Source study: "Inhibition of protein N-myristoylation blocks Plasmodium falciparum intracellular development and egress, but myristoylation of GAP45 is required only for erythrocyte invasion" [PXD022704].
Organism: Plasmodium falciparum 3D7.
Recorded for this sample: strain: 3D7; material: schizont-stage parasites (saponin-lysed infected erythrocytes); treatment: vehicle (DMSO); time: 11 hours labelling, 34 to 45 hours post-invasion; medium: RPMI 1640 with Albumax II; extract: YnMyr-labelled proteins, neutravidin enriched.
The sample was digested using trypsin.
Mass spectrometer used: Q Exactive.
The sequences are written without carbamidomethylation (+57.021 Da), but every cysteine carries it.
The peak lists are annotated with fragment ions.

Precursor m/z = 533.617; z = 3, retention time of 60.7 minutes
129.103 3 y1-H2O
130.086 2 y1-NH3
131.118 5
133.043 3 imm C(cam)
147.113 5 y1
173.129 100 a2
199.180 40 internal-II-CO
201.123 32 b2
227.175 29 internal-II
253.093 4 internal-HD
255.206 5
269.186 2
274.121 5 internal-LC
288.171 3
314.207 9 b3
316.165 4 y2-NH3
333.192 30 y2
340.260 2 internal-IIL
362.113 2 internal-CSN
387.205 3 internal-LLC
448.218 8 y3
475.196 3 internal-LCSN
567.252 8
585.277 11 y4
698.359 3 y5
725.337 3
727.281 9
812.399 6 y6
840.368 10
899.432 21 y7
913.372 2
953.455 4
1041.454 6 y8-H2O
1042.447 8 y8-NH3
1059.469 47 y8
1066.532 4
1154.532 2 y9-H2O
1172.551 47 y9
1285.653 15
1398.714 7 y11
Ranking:
1. SIILLCSNLHDWK - high, 99%
Modifications: only the fixed ones; Chemical formula: C72H115N19O20S; Theoretical neutral mass: 1597.8286 Da; Matched intensity: 86%; Backbone bonds with an ion: 11 of 12; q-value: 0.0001; Species: Plasmodium falciparum; Order taken from the database: S1-I2